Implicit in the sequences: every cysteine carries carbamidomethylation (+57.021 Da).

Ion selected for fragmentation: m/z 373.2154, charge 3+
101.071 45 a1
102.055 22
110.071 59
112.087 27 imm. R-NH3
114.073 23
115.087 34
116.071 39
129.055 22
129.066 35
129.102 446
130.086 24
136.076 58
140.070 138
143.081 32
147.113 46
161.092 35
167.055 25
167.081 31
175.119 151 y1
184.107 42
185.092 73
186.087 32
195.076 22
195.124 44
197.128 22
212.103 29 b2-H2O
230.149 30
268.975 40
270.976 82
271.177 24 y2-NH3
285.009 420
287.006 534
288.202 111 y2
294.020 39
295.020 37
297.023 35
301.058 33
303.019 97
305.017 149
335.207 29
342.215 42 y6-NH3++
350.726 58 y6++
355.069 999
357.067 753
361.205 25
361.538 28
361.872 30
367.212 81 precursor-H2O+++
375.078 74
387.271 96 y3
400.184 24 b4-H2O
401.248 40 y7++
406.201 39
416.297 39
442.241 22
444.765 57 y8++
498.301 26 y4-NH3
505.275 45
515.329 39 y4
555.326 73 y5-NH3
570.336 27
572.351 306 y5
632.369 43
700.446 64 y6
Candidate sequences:
- QTSTKGQVLR - firm, 99%
PTMs: none | Chemical formula: C46H84N16O16 | Error: -0.7 ppm | Explained intensity: 21% | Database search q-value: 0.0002 | Source protein: MKI67 FHA domain-interacting nucleolar phosphoprotein (NIFK, Q9BYG3) | Location: 202-211

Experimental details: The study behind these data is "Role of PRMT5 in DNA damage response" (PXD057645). Organism: Homo sapiens. Proteins were subjected to digestion with trypsin. Instrument and fragmentation method: Orbitrap Exploris 240, HCD.